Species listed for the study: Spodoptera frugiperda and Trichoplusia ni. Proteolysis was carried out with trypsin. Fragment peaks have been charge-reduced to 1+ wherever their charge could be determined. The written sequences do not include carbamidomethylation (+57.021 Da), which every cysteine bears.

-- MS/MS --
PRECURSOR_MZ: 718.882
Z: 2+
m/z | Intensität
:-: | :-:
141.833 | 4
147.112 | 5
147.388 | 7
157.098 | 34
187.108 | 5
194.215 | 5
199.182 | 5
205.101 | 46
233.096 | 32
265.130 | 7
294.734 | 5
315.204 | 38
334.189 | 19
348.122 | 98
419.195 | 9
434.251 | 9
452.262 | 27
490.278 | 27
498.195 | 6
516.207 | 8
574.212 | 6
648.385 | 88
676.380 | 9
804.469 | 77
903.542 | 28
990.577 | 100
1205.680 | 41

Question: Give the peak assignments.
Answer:
y1 +K: 147.112
y3 +PA: 315.204
y4 +H: 452.262
y6 +PV: 648.385
y8 +GV: 804.469
y9 +V: 903.542
y10 +S: 990.577
b2 +TM: 233.096
b3 +D: 348.122
y4-H2O: 434.251
a2: 205.101
int. VG: 157.098
int. VS: 187.108
int. PVH: 334.189

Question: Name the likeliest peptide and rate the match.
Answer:
  TMDVSVGVPVHPAK, 99%

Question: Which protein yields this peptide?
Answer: SFRICE_005562 (SFRICE_005562, A0A2H1VT34, Spodoptera frugiperda), residues 249 to 262; number of other genes with the same peptide: 2.

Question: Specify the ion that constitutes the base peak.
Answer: m/z 990.577, ion y10, the last 10 residues (SVGVPVHPAK), charge 1+.

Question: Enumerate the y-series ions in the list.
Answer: y1, y3, y4, y6, y8, y9 and y10.